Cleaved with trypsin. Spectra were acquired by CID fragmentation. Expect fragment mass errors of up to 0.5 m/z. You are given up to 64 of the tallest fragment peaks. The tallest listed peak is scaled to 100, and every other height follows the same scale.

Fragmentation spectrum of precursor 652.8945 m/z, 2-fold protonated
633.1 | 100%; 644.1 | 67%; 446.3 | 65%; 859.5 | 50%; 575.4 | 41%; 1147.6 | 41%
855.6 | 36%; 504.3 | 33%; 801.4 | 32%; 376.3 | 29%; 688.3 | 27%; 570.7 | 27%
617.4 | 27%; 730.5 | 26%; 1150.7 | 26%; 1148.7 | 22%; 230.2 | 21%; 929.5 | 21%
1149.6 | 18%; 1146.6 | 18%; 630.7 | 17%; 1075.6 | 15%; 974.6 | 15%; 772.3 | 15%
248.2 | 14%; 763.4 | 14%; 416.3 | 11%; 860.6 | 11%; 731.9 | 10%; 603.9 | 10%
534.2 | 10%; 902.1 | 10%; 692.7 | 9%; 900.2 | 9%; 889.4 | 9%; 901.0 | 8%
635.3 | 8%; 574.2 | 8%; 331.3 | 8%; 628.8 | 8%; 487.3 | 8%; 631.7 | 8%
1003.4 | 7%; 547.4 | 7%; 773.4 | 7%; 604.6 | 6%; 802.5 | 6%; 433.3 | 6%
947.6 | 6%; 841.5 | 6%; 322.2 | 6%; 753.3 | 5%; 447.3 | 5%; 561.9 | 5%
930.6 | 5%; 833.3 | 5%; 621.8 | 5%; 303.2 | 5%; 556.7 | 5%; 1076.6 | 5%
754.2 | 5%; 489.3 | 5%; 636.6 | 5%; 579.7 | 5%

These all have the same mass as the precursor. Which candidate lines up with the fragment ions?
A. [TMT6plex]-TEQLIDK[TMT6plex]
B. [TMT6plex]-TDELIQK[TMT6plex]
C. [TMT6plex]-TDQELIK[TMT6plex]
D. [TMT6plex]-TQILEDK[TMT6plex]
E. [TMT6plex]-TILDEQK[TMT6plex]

[TMT6plex]-TDELIQK[TMT6plex], labeled B. Matching the b and y ions to the spectrum gives 6 for A, 13 for B, 10 for C, 5 for D and 8 for E.

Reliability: 0.99
Ions assigned:
644.1  precursor-H2O++
446.3  b2
859.5  y5
575.4  b3
504.3  y2
801.4  b5
376.3  y1
688.3  b4
617.4  y3
730.5  y4
929.5  b6
974.6  y6
860.6  y5 iso1
331.3  b1
487.3  y2-NH3
547.4  a3
802.5  b5 iso1
841.5  y5-H2O
447.3  b2 iso1
930.6  b6 iso1
303.2  a1